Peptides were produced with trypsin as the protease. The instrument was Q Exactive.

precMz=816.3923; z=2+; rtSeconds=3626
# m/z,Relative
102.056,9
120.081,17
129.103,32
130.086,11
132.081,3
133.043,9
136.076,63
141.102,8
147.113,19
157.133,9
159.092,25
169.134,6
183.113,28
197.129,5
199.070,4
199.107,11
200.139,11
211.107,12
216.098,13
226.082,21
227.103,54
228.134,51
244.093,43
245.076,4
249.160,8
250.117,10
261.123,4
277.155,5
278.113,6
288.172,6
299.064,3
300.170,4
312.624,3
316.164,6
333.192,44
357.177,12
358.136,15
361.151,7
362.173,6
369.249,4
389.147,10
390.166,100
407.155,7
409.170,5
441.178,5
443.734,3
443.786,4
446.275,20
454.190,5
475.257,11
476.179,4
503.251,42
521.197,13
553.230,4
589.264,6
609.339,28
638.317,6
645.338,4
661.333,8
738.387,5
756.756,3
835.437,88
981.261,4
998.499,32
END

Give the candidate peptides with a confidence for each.
1) INENYYPEYLWK (high)

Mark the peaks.
y1	147.113
y2	333.192
y3	446.275
y4	609.339
y5	738.387
y6	835.437
y7	998.499
b2	228.134
b3	357.177
y1-18	129.103
y1-17	130.086
y2-17	316.164
b2-17	211.107
b4-17	454.190
a2	200.139
int. PE-28	199.107
int. NE-28	216.098
int. NE-18	226.082
int. PE	227.103
int. NE	244.093
int. YL-28	249.160
int. NY-28	250.117
int. YP	261.123
int. YL	277.155
int. NY	278.113
int. LW	300.170
int. NEN	358.136
int. ENY-18	389.147
int. YPE	390.166
int. ENY	407.155
int. NYY	441.178
int. PEYL	503.251
int. NENY	521.197
int. YYPE	553.230
imm. E	102.056
imm. Y	136.076
imm. W	159.092

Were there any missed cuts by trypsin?
No site was missed.

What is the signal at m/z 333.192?
The ion y2 accounts for m/z 333.192: the last 2 residues (WK), charge 1+.

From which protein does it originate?
Nucleotidyl transferase domain-containing protein (FUT82_15020, A0A0B7GYW3, Treponema phagedenis), residues 294 to 305.